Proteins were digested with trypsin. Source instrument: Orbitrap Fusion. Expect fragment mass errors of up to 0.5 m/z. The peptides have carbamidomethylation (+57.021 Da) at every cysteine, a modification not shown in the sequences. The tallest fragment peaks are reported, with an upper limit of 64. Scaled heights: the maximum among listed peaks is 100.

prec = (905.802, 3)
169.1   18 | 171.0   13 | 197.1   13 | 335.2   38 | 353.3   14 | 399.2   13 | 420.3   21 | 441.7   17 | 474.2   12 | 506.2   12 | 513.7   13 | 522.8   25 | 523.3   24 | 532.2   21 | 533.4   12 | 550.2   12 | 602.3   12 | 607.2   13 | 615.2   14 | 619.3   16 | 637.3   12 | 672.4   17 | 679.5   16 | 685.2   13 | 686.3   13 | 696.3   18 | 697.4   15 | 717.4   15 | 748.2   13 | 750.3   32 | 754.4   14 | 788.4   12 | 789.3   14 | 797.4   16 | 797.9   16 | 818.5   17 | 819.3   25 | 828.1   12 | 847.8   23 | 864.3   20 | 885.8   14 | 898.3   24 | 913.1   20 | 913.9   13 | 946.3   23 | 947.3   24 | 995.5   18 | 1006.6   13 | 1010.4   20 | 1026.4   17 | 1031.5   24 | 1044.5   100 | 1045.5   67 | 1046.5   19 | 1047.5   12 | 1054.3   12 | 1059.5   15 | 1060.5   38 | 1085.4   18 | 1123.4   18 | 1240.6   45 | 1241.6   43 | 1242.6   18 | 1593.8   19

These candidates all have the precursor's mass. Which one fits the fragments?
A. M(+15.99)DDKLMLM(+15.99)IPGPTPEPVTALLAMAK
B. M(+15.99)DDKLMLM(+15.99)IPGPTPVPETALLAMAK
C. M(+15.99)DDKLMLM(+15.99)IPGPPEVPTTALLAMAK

B. How many b and y ions does each candidate match? 12 for A, 16 for B and 11 for C.

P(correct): 0.85
Other contenders: MDDKLM(+15.99)LM(+15.99)IPGPTPVPETALLAMAK [0.05]; M(+15.99)DDKLM(+15.99)LMIPGPTPVPETALLAMAK [0.05]
Peak annotations (first sequence): 420.3 is y4, 474.2 is y9²⁺, 506.2 is b4, 522.8 is y10²⁺, 619.3 is b5, 717.4 is y7, 750.3 is b6, 797.4 is y16²⁺, 818.5 is y8, 947.3 is y9, 1010.4 is b8, 1026.4 is b19-H2O²⁺ or y10-H2O, 1044.5 is y10, 1045.5 is y10 M+1, 1123.4 is b9, 1240.6 is y12, 1241.6 is y12 M+1